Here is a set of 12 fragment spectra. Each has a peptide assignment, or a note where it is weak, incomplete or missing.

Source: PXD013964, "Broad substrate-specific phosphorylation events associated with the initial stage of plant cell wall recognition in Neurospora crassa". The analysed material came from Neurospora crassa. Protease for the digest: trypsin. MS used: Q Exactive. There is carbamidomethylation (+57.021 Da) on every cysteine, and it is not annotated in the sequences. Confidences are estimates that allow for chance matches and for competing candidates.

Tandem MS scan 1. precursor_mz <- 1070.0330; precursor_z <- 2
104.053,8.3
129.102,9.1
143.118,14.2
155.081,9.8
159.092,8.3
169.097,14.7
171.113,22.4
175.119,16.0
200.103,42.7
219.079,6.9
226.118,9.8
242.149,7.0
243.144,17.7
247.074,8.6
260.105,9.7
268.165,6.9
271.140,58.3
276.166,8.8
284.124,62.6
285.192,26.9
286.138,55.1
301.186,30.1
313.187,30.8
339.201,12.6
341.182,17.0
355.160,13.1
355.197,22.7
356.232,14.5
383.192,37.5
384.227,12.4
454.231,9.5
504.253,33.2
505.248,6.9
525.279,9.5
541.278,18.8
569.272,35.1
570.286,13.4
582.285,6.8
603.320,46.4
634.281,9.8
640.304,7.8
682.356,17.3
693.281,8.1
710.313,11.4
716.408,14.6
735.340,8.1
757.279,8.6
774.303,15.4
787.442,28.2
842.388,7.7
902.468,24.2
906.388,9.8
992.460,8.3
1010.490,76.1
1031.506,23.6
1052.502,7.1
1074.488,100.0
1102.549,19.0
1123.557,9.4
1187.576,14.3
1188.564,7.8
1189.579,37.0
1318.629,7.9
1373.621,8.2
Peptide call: AGAIAPADVWIPAGNTGM[+15.9949]EPGK
Confidence: strong, 90%
Other candidates: none close
Formula: C94H147N25O30S
Theoretical neutral mass: 2138.0466 Da
Intensity explained: 52%
Interpreted peaks: 104.053 is imm. M, 129.102 is y1-H2O, 159.092 is imm. W, 200.103 is b3, 226.118 is internal-PAG, 242.149 is internal-GAI, 284.124 is internal-PAD, 285.192 is a4, 286.138 is internal-ADV, 301.186 is y3, 313.187 is b4, 339.201 is internal-IPAG, 355.160 is internal-APAD, 356.232 is a5, 383.192 is internal-PADV, 384.227 is b5, 569.272 is internal-PADVW, 570.286 is y6-CH4SO, 634.281 is y6, 682.356 is internal-PADVWI, 735.340 is y7, 906.388 is y9, 1010.490 is y11-CH4SO, 1074.488 is y11, 1187.576 is y12

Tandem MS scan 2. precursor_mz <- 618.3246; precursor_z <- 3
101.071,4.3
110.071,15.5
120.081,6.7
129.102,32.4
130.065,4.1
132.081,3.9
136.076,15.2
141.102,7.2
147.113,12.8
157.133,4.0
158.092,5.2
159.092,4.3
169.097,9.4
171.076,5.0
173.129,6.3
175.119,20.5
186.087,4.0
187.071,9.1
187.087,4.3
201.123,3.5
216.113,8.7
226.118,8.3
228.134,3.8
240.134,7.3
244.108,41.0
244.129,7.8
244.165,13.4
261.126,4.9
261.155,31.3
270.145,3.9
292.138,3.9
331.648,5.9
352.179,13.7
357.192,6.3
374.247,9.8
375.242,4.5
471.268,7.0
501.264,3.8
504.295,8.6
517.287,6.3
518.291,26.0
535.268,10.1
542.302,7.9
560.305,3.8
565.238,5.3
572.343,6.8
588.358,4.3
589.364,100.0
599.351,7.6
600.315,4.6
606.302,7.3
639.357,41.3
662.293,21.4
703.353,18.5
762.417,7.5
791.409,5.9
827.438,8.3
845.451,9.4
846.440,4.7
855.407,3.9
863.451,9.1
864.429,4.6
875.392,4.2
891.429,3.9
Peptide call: KTLAGGAYTVSTPAAAAM[+15.9949]R
Confidence: strong, 90%
Other candidates: none close
Formula: C79H133N23O26S
Theoretical neutral mass: 1851.9513 Da
Intensity explained: 28%
Interpreted peaks: 136.076 is imm. Y, 158.092 is y1-NH3, 175.119 is y1, 352.179 is y7²⁺, 471.268 is y5-CH4SO, 535.268 is y5, 542.302 is y6-CH4SO, 599.351 is b7, 606.302 is y6, 639.357 is y7-CH4SO, 703.353 is y7, 762.417 is b8, 827.438 is y9-CH4SO, 845.451 is b9-H2O, 846.440 is b9-NH3, 863.451 is b9, 891.429 is y9

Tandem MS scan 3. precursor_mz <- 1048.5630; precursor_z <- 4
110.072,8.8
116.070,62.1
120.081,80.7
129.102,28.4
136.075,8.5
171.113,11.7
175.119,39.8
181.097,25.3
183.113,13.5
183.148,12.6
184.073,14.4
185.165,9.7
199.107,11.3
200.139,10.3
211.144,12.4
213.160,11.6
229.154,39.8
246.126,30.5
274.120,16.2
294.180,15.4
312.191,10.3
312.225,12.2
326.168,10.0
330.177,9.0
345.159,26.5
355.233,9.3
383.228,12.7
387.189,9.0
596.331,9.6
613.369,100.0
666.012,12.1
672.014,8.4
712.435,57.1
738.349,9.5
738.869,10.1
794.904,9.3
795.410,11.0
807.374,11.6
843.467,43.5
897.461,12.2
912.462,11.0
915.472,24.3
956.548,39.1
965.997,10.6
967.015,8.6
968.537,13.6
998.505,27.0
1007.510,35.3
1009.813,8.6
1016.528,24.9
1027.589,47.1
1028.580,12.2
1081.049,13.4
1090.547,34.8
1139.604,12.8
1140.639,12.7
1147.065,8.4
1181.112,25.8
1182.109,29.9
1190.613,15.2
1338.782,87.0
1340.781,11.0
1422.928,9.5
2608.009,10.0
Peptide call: CIAKPENVPETVHLLGATTFVTEVTEP[+15.9949]TLALMVPLLDR
Confidence: moderate, 80%
Other candidates: CIAKPENVPETVH[+15.9949]LLGATTFVTEVTEPTLALMVPLLDR (very weak, 5%); something else (very weak, 15%)
These differ only in where the modification sits.
Interpreted peaks (top candidate): 110.072 is imm. H, 120.081 is imm. F, 171.113 is internal-LG, 175.119 is y1, 183.148 is internal-PL-CO, 200.139 is internal-AK, 211.144 is internal-PL, 246.126 is a2, 274.120 is b2, 326.168 is internal-VPE, 345.159 is b3, 355.233 is internal-LLGA, 596.331 is y5-NH3, 613.369 is y5, 712.435 is y6, 794.904 is b14²⁺, 795.410 is b14²⁺ M+1, 843.467 is y7, 912.462 is b8, 915.472 is b17²⁺, 956.548 is y8, 965.997 is b18²⁺, 1007.510 is b19-H2O²⁺, 1016.528 is b19²⁺, 1027.589 is y9, 1081.049 is b20-H2O²⁺, 1139.604 is b21²⁺, 1181.112 is b22-H2O²⁺

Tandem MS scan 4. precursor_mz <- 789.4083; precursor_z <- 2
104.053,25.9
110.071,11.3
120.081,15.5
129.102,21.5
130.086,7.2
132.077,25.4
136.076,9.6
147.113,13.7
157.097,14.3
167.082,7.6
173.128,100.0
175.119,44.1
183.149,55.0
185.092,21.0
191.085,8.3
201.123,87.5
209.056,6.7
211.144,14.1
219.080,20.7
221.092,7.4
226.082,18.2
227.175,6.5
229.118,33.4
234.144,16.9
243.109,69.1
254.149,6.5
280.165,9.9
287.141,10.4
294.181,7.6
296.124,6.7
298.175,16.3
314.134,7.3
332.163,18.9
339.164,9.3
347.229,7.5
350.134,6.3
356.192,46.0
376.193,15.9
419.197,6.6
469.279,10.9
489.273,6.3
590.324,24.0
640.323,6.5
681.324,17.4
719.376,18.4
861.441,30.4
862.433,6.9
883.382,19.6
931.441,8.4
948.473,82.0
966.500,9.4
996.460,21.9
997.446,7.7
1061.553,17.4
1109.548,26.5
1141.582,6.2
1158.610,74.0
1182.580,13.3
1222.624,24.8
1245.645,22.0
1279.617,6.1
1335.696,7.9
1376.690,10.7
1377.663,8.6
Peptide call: NQIIILSDEVYDR
Confidence: very strong, 99%
Other candidates: none close
Formula: C69H112N18O24
Theoretical neutral mass: 1576.8097 Da
Intensity explained: 25%
Interpreted peaks: 136.076 is imm. Y, 175.119 is y1, 226.082 is b2-NH3, 243.109 is b2, 339.164 is b3-NH3, 356.192 is b3, 469.279 is b4, 681.324 is y5, 883.382 is y7, 996.460 is y8, 1109.548 is y9, 1222.624 is y10, 1335.696 is y11

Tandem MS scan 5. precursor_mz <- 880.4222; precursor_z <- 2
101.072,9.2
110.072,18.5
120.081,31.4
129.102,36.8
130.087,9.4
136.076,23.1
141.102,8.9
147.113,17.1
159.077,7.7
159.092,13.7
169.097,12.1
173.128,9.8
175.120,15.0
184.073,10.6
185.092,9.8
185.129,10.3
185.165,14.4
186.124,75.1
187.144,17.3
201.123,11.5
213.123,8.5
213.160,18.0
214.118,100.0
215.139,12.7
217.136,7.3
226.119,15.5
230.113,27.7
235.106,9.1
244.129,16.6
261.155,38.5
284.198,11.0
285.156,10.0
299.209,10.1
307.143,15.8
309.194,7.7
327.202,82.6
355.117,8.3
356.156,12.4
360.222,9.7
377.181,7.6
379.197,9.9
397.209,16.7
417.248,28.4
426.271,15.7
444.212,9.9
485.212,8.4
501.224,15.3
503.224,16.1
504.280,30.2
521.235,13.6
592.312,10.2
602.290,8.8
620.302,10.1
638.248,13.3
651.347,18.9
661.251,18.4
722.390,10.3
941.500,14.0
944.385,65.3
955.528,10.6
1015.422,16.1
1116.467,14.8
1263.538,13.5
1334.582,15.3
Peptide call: NVLVAFTAPWCGHCK
Confidence: very strong, 99%
Other candidates: none close
Formula: C79H118N22O20S2
Theoretical neutral mass: 1758.8334 Da
Intensity explained: 57%
Interpreted peaks: 110.072 is imm. H, 120.081 is imm. F, 129.102 is y1-H2O, 130.087 is y1-NH3, 141.102 is internal-AP-CO, 147.113 is y1, 159.092 is imm. W, 169.097 is internal-AP, 185.165 is internal-VL-CO, 186.124 is a2, 213.160 is internal-VL, 214.118 is b2, 284.198 is internal-LVA, 299.209 is a3, 307.143 is y2, 309.194 is b3-H2O, 327.202 is b3, 355.117 is internal-CGH, 426.271 is b4, 501.224 is y4, 638.248 is internal-PWCGH, 661.251 is y5, 944.385 is y7, 1015.422 is y8, 1116.467 is y9, 1263.538 is y10, 1334.582 is y11

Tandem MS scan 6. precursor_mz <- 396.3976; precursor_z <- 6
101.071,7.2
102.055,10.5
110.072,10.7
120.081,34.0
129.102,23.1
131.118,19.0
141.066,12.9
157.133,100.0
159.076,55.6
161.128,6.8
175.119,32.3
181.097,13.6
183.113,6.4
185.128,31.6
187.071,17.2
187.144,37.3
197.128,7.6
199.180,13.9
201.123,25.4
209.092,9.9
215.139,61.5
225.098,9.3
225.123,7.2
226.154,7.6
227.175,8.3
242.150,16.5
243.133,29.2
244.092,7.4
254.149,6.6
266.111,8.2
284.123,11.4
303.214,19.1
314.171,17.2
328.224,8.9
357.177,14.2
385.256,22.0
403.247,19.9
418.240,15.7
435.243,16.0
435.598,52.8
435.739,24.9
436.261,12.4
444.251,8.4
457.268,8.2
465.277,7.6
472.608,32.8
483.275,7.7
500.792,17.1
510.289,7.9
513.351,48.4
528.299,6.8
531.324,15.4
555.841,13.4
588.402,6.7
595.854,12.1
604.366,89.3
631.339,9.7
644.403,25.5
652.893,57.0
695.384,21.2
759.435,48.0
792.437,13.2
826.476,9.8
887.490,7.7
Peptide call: TLLEAIDAIEPPKRPTDKPLR
Confidence: very strong, 99%
Other candidates: none close
Formula: C106H181N29O32
Theoretical neutral mass: 2372.3427 Da
Intensity explained: 41%
Interpreted peaks: 102.055 is imm. E, 175.119 is y1, 187.144 is a2, 197.128 is b2-H2O, 215.139 is b2, 314.171 is internal-LEA, 328.224 is b3, 385.256 is y3, 403.247 is y10³⁺, 435.598 is y11³⁺, 457.268 is b4, 483.275 is y8-NH3²⁺, 510.289 is b5-H2O, 513.351 is y4, 528.299 is b5, 555.841 is y9²⁺, 595.854 is y10-NH3²⁺, 604.366 is y10²⁺, 652.893 is y11²⁺, 695.384 is internal-PKRPTD, 826.476 is y7

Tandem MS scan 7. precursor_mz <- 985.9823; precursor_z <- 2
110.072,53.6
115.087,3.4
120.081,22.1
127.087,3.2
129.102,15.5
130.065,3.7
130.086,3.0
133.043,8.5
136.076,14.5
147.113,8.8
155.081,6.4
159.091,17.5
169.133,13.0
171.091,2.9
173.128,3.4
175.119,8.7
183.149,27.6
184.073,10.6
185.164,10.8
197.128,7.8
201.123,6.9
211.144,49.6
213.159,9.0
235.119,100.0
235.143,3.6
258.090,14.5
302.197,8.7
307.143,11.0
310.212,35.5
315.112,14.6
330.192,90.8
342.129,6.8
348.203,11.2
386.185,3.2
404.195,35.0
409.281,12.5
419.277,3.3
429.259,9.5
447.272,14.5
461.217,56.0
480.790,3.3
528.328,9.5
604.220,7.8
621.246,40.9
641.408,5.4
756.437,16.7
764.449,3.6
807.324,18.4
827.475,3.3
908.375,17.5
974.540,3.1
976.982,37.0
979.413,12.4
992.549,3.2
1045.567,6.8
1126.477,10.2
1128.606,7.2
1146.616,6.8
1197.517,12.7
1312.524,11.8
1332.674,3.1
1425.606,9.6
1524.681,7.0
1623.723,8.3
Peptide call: HPIVVLDAFATWCGPCK
Confidence: very strong, 99%
Other candidates: none close
Formula: C90H135N23O23S2
Theoretical neutral mass: 1969.9543 Da
Intensity explained: 86%
Interpreted peaks: 110.072 is imm. H, 120.081 is imm. F, 127.087 is internal-GP-CO, 129.102 is y1-H2O, 130.086 is y1-NH3, 133.043 is imm. C(cam), 147.113 is y1, 155.081 is internal-GP, 159.091 is imm. W, 183.149 is internal-PI-CO, 185.164 is internal-IV-CO, 211.144 is internal-PI, 213.159 is internal-IV, 235.119 is b2, 258.090 is internal-PC, 307.143 is y2, 310.212 is internal-PIV, 315.112 is internal-CGP, 330.192 is b3-H2O, 348.203 is b3, 386.185 is y3-H2O, 404.195 is y3, 409.281 is internal-PIVV, 419.277 is a4, 429.259 is b4-H2O, 447.272 is b4, 461.217 is y4, 528.328 is b5-H2O, 604.220 is y5-NH3, 621.246 is y5, 641.408 is b6-H2O, 756.437 is b7-H2O, 807.324 is y6, 827.475 is b8-H2O, 908.375 is y7, 974.540 is b9-H2O, 976.982 is parent-H2O²⁺, 979.413 is y8, 992.549 is b9, 1045.567 is b10-H2O, 1126.477 is y9, 1146.616 is b11-H2O, 1197.517 is y10, 1524.681 is y13

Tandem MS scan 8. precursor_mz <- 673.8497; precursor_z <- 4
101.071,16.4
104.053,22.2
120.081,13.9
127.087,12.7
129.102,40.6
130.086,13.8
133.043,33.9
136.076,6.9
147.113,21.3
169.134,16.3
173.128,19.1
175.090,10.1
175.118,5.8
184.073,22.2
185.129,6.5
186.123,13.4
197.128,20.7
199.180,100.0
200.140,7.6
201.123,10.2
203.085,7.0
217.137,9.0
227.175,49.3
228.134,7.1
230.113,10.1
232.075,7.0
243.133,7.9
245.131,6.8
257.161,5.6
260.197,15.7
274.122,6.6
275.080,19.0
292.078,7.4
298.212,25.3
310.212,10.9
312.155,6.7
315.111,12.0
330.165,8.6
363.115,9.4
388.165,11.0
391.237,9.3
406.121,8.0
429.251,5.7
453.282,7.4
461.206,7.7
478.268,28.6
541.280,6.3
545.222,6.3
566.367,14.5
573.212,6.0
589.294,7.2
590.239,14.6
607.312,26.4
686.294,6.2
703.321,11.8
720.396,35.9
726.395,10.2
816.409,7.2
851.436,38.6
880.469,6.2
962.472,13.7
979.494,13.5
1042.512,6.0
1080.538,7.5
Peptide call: IIAMCNIAGKPVICATQMLESMIK
Confidence: very strong, 99%
Other candidates: none close
Formula: C115H202N30O33S5
Theoretical neutral mass: 2691.3654 Da
Intensity explained: 81%
Interpreted peaks: 101.071 is imm. Q, 104.053 is imm. M, 129.102 is y1-H2O, 130.086 is y1-NH3, 133.043 is imm. C(cam), 147.113 is y1, 169.134 is internal-PV-CO, 175.090 is internal-AM-CO, 185.129 is internal-IA, 186.123 is internal-GK, 197.128 is internal-PV, 199.180 is a2, 200.140 is internal-NI-CO, 203.085 is internal-AM, 217.137 is internal-ML-CO, 227.175 is b2, 228.134 is internal-NI, 230.113 is internal-TQ, 232.075 is internal-CA, 243.133 is internal-LE, 245.131 is internal-ML, 257.161 is internal-AGK, 260.197 is y2, 274.122 is internal-IC, 275.080 is internal-CN, 292.078 is internal-MC, 298.212 is b3, 310.212 is internal-PVI, 312.155 is internal-LES-H2O, 330.165 is internal-LES, 363.115 is internal-AMC, 388.165 is internal-CNI, 391.237 is y3, 406.121 is internal-MCN, 429.251 is b4, 461.206 is internal-MLES, 478.268 is y4, 541.280 is internal-PVICA, 607.312 is y5, 686.294 is b6-NH3, 703.321 is b6, 720.396 is y6, 816.409 is b7, 851.436 is y7, 962.472 is y8-NH3, 979.494 is y8, 1080.538 is y9

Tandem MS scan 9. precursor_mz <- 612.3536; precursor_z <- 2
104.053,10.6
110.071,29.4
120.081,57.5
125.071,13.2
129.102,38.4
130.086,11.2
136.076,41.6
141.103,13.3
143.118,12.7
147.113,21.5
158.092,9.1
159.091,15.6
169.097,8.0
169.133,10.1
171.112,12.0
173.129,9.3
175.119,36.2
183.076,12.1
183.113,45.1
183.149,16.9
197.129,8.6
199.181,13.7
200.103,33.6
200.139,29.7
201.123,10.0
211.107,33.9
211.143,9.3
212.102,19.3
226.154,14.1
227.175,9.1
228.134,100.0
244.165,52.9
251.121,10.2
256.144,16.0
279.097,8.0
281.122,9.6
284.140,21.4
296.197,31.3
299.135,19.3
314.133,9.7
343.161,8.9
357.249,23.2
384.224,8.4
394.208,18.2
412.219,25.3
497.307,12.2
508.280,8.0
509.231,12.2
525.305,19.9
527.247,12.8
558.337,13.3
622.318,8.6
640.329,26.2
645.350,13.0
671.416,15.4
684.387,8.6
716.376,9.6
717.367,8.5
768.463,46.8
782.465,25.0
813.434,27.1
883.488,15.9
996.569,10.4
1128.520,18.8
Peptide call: LNIDPNSLLPK
Confidence: very strong, 99%
Other candidates: none close
Formula: C55H94N14O17
Theoretical neutral mass: 1222.6921 Da
Intensity explained: 39%
Interpreted peaks: 129.102 is y1-H2O, 130.086 is y1-NH3, 147.113 is y1, 200.139 is a2, 211.107 is b2-NH3, 226.154 is y2-H2O, 228.134 is b2, 244.165 is y2, 281.122 is internal-PNS-H2O, 299.135 is internal-PNS, 343.161 is internal-NID, 357.249 is y3, 412.219 is internal-PNSL, 525.305 is internal-PNSLL, 671.416 is y6, 768.463 is y7, 883.488 is y8, 996.569 is y9

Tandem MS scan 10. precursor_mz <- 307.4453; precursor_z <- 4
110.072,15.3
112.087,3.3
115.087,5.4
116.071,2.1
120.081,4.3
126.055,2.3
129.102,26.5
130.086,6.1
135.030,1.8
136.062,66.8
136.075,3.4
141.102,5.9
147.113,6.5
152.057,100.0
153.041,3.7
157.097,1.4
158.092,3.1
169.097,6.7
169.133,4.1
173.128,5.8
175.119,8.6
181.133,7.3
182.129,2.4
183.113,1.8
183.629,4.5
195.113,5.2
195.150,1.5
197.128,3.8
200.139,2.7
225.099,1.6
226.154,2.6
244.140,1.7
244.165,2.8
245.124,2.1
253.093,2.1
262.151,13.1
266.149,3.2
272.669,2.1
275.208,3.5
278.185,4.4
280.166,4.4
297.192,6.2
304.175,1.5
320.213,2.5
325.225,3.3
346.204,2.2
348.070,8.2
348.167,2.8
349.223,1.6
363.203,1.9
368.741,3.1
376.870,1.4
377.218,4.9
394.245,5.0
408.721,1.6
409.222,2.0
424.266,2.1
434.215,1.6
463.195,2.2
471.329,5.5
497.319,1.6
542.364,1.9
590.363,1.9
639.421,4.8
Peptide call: KAPPPPPAPVKK
Confidence: strong, 90%
Other candidates: none close
Formula: C59H99N15O13
Theoretical neutral mass: 1225.7547 Da
Intensity explained: 21%
Interpreted peaks: 129.102 is y1-H2O, 130.086 is y1-NH3, 147.113 is y1, 182.129 is b2-H2O, 183.113 is b2-NH3, 200.139 is b2, 275.208 is y2, 280.166 is b3-NH3, 297.192 is b3, 320.213 is y6²⁺, 368.741 is y7²⁺, 377.218 is b4-NH3, 394.245 is b4, 471.329 is y4, 542.364 is y5, 639.421 is y6

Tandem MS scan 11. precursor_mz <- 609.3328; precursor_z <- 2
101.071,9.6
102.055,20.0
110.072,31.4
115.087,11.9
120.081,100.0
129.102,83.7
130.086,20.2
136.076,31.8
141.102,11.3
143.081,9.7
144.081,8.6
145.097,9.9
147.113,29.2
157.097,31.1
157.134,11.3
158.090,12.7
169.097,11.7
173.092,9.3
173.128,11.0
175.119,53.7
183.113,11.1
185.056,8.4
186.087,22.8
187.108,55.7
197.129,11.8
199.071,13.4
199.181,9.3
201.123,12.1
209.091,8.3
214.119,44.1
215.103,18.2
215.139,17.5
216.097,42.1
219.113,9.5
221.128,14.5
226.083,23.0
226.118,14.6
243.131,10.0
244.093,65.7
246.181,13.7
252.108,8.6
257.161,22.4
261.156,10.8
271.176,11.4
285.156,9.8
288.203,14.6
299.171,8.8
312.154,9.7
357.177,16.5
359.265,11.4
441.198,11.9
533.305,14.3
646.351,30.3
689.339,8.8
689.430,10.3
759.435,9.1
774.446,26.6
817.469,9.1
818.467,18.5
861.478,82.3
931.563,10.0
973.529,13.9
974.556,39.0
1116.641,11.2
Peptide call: NEISGALSGLTR
Confidence: strong, 90%
Other candidates: none close
Formula: C50H88N16O19
Theoretical neutral mass: 1216.6412 Da
Intensity explained: 29%
Interpreted peaks: 102.055 is imm. E, 158.090 is y1-NH3, 175.119 is y1, 216.097 is a2, 226.083 is b2-H2O, 244.093 is b2, 357.177 is b3, 533.305 is y5, 774.446 is y8, 861.478 is y9, 974.556 is y10

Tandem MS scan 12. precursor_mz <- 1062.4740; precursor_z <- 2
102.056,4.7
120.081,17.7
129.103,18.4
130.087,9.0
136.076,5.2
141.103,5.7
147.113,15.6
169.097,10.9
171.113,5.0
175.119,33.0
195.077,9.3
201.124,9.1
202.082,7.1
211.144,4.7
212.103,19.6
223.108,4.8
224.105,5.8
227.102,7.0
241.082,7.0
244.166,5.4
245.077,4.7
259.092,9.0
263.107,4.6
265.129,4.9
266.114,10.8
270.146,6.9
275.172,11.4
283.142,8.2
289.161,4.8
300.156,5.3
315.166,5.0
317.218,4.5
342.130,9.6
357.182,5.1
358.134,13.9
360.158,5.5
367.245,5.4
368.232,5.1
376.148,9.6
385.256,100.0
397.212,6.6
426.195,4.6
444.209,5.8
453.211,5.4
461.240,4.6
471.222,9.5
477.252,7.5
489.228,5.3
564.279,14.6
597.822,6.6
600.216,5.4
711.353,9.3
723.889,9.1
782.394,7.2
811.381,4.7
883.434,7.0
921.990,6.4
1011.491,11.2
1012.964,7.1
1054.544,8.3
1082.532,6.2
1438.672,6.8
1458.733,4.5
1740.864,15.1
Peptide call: SSNSLVTDS[+79.9663]AAGATAFSCGLK
Confidence: weak, 55%
Other candidates: SSNSLVT[+79.9663]DSAAGATAFSCGLK (weak, 40%)
These differ only in where the modification sits.
Interpreted peaks (top candidate): 120.081 is imm. F, 129.103 is y1-H2O, 130.087 is y1-NH3, 147.113 is y1, 315.166 is internal-NSL, 317.218 is y3, 358.134 is b4-H2O, 376.148 is b4, 471.222 is b5-H2O, 477.252 is y4, 489.228 is b5, 564.279 is y5, 711.353 is y6, 782.394 is y7, 883.434 is y8, 1011.491 is y10, 1082.532 is y11, 1438.672 is y15-H3PO4